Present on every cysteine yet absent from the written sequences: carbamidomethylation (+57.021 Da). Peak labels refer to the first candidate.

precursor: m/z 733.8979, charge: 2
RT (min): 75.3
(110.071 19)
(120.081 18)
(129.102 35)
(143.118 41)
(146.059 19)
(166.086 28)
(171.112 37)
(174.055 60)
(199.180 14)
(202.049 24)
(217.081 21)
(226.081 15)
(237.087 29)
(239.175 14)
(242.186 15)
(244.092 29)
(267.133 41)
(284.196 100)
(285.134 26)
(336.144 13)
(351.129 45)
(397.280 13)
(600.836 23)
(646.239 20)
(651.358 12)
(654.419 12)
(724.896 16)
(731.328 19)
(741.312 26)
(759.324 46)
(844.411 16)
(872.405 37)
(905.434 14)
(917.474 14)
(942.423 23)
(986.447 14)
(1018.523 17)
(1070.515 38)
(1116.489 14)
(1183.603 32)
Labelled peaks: {"166.086": "y1", "267.133": "y2", "942.423": "y8", "1070.515": "y9", "1183.603": "y10", "171.112": "b2", "284.196": "b3", "397.280": "b4", "654.419": "b6", "600.836": "b11++", "651.358": "b12++", "143.118": "a2", "724.896": "precursor-H2O++", "217.081": "int(TD)", "242.186": "int(LK)", "120.081": "F immonium"}
Possible sequences: {"GLILKEKAMTDTF": "confident, 99%"}
Monoisotopic mass: 1465.7851 Da
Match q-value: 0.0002
Protein: Methylcrotonoyl-CoA carboxylase subunit alpha, mitochondrial (MCCC1, Q96RQ3)
Position in protein: 514-526
Measured neutral mass: 1465.781 Da

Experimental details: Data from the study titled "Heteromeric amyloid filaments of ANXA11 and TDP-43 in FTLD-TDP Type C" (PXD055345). Origin (species): Homo sapiens. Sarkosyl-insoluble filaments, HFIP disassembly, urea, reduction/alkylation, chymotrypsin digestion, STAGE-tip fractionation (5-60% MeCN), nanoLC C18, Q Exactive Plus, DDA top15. Digestion protease: chymotrypsin. Fragmentation by HCD; spectra measured on Q Exactive Plus.